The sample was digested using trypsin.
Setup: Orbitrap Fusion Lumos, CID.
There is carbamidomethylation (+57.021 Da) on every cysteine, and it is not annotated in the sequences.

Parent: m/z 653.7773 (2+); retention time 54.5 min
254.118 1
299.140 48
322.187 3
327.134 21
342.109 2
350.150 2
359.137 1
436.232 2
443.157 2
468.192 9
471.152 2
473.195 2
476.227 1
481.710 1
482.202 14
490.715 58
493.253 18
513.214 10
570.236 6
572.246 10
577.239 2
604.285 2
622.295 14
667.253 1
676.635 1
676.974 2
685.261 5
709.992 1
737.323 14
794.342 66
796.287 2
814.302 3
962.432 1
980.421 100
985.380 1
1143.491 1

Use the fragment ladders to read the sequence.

The precursor appears at m/z 653.7773 with charge 2+; its neutral mass is 1305.540 Da.

Reading from the C-terminal end, the y series starts at water plus a proton (19.018):
y2 322.187: +303.169 = possibly F + R
y3 436.232: +114.045 = N
y4 493.253: +57.021 = G
y5 622.295: +129.042 = E
y6 737.323: +115.028 = D
y7 794.342: +57.019 = G
y8 980.421: +186.079 = W
y9 1143.491: +163.070 = Y
Delta (MH+ - last y): 163.06 = Y

The b series is read from the N-terminus and starts from a proton (1.007):
b2 327.134: +326.127 = maybe Y + Y
b3 513.214: +186.080 = W
b4 570.236: +57.022 = G
b5 685.261: +115.025 = D
b6 814.302: +129.041 = E
b8 985.380: +171.078 = possibly G + N
Remainder from the last b ion to MH+ minus water: 303.16 = possibly F + R

Combined: YYWGDEGN{303.169}. These steps give only the mass of each gap.

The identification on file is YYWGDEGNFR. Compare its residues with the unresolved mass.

- FR: calculated 303.170, observed 303.169
Whole peptide: calculated 1305.541 Da, measured 1305.540.

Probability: 0.99
Assignments: 322.187: y2 +FR | 436.232: y3 +N | 493.253: y4 +G | 622.295: y5 +E | 737.323: y6 +D | 794.342: y7 +G | 980.421: y8 +W | 490.715: y8²⁺ | 1143.491: y9 +Y | 572.246: y9²⁺ | 327.134: b2 +YY | 513.214: b3 +W | 570.236: b4 +G | 685.261: b5 +D | 814.302: b6 +E | 985.380: b8 +GN | 476.227: y4-NH3 | 604.285: y5-H2O | 481.710: y8-H2O²⁺ | 482.202: y8-NH3²⁺ | 667.253: b5-H2O | 796.287: b6-H2O | 299.140: a2 | 350.150: int. YW | 359.137: int. WGD